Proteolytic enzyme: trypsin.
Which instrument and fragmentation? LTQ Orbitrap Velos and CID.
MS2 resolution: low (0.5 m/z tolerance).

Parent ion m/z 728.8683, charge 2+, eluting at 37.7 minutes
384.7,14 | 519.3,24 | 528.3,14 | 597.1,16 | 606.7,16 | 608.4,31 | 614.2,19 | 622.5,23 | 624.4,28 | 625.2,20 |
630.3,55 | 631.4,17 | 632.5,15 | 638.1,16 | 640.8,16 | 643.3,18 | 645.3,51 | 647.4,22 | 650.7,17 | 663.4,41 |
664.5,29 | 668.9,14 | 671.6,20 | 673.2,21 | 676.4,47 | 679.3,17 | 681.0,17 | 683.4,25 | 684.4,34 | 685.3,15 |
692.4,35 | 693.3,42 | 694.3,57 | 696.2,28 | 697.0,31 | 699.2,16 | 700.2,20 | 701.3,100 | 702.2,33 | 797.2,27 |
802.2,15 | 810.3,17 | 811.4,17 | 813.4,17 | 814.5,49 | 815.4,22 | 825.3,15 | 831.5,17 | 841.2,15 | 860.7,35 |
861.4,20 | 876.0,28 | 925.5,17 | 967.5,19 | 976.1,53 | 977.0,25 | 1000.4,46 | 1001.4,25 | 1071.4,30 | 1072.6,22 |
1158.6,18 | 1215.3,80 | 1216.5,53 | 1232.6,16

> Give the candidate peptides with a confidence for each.
IQGSAGEIATSQER[Label:13C(6)15N(4)], almost certain, 99%

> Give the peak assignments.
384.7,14 [?] | 519.3,24 [?] | 528.3,14 [?] | 597.1,16 [?] | 606.7,16 [?] | 608.4,31 [y(12)^2] | 614.2,19 [?] | 622.5,23 [?] | 624.4,28 [?] | 625.2,20 [?] |
630.3,55 [y(5)] | 631.4,17 [y(5) M+1] | 632.5,15 [?] | 638.1,16 [?] | 640.8,16 [?] | 643.3,18 [b(7)] | 645.3,51 [?] | 647.4,22 [?] | 650.7,17 [?] | 663.4,41 [?] |
664.5,29 [?] | 668.9,14 [?] | 671.6,20 [?] | 673.2,21 [?] | 676.4,47 [?] | 679.3,17 [?] | 681.0,17 [?] | 683.4,25 [?] | 684.4,34 [?] | 685.3,15 [?] |
692.4,35 [?] | 693.3,42 [?] | 694.3,57 [?] | 696.2,28 [?] | 697.0,31 [?] | 699.2,16 [?] | 700.2,20 [?] | 701.3,100 [y(6)] | 702.2,33 [y(6) M+1] | 797.2,27 [?] |
802.2,15 [?] | 810.3,17 [b(9)-17] | 811.4,17 [?] | 813.4,17 [?] | 814.5,49 [y(7)] | 815.4,22 [y(7) M+1] | 825.3,15 [?] | 831.5,17 [?] | 841.2,15 [?] | 860.7,35 [?] |
861.4,20 [?] | 876.0,28 [?] | 925.5,17 [?] | 967.5,19 [?] | 976.1,53 [?] | 977.0,25 [?] | 1000.4,46 [y(9)] | 1001.4,25 [y(9) M+1] | 1071.4,30 [y(10)] | 1072.6,22 [y(10) M+1] |
1158.6,18 [y(11)] | 1215.3,80 [?] | 1216.5,53 [?] | 1232.6,16 [?]

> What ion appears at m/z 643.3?
Identity of m/z 643.3: b(7) - the first 7 residues (IQGSAGE), charge 1+.

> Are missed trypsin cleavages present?
Missed cleavages: none.